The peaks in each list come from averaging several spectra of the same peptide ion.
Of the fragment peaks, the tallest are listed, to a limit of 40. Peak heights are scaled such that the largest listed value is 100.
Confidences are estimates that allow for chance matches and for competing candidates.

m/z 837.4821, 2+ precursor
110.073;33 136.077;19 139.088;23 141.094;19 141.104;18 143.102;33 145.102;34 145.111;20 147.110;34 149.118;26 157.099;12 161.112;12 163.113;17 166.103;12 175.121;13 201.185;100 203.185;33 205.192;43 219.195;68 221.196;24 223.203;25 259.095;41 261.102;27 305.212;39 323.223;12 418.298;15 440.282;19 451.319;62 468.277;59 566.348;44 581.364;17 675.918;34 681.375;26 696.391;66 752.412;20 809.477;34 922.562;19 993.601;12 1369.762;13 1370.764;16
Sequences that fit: {"(+304.21)-YLDLIAN(+0.98)DK(+304.21)": "99%"}
Modifications: an iTRAQ 8-plex tag on the N-terminus, deamidation on N7 and an iTRAQ 8-plex tag on K9
Chemical formula: C62[13C]14H124N16[15N]2O23
Theoretical neutral mass: 1672.9497 Da
Backbone bonds with an ion: 8 of 8
Taxon: Escherichia coli
Residues the ladder does not order: none
Labelled peaks:
136.077	Imm-Y
305.212	tag ion
440.282	a1
451.319	y1
468.277	b1
566.348	y2
581.364	b2
681.375	y3
696.391	b3
752.412	y4
809.477	b4
922.562	b5
993.601	b6

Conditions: The sample analysed here came from Escherichia coli. Ion dissociation was performed by HCD.